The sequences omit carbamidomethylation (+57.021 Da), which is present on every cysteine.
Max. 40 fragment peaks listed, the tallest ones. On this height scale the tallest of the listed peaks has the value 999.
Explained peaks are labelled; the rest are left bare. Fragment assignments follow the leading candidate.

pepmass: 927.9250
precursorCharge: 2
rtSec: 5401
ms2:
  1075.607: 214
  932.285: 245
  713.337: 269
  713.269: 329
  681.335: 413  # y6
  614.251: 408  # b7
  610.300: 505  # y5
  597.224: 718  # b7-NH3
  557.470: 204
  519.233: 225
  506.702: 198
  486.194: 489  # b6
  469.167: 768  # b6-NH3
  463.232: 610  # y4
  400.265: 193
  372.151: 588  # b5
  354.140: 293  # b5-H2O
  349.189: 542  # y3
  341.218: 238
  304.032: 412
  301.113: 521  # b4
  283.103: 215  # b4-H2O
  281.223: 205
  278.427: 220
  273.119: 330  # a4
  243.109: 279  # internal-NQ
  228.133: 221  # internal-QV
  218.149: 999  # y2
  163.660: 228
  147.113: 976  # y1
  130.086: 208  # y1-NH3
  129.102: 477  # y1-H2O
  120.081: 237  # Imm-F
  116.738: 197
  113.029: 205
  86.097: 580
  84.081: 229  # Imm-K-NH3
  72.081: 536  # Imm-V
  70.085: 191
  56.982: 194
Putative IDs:
  GDGAANQGQVFEAFNMAK [confident]
Mass error: -0.6 ppm
Explained intensity: 70%
Protein match: Pyruvate dehydrogenase E1 component subunit alpha (CNAG_07660, J9VTB3)
Residues: 215-232
Specificity: one end was not made by the enzyme
Residues the ladder does not order: G1-A4, G8-E12

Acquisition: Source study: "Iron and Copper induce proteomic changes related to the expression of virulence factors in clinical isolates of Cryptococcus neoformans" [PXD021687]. The specimen is from Cryptococcus neoformans VNI. Conditions of this sample: strain: clinical isolate 2807 (VNI); material: cytoplasmic protein extract of yeast cells; medium: minimal medium. Proteolysis was carried out with trypsin. What were the spectra measured on? Q Exactive HF.